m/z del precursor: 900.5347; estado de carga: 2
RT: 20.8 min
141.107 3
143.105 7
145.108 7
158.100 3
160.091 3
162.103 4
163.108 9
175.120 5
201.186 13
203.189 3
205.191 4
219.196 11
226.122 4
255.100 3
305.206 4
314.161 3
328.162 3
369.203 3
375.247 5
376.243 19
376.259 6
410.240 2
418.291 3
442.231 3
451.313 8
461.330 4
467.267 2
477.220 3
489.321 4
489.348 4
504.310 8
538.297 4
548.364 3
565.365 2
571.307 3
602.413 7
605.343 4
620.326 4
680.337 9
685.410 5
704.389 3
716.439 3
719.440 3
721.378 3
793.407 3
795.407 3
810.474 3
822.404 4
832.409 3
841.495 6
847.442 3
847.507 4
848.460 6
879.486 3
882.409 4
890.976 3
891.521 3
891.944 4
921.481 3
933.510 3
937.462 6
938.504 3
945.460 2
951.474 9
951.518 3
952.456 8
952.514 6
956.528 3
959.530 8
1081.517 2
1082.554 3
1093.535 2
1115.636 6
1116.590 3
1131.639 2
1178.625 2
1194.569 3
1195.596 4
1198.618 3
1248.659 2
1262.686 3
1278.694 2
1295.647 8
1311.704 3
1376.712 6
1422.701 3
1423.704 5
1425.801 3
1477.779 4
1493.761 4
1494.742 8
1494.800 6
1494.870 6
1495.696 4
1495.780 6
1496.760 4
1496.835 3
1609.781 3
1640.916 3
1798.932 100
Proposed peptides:
1. [iTRAQ8plex]-ALINQDGVFSK[iTRAQ8plex] (0.90)
Modified residues: an iTRAQ 8-plex tag on the N-terminus and an iTRAQ 8-plex tag on K11 | Chemical formula: C67[13C]14H134N20[15N]2O23 | Theoretical neutral mass: 1799.0403 Da | Precursor neutral mass: 1799.055 Da | Order not shown by the fragments: G7-V8
Annotated peaks: 305.206 tag ion | 376.243 b1 | 451.313 y1 | 461.330 a2 | 489.321 b2 | 602.413 b3 | 685.410 y3 | 704.389 y10-NH3++ | 716.439 b4 | 841.495 y5 | 891.521 prec-H2O++ | 938.504 y6-H2O | 956.528 y6 | 959.530 b6 | 1115.636 b8 | 1198.618 y8 | 1262.686 b9 | 1311.704 y9

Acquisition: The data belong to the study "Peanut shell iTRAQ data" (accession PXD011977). The sample was sourced from Arachis hypogaea. The sample: run type: fraction series; material: shell; extract: high-pH reversed-phase peptide fraction; itraq channels: mixed treatment conditions. The enzyme used for digestion was trypsin. Tandem mass spectra were obtained on TripleTOF 5600.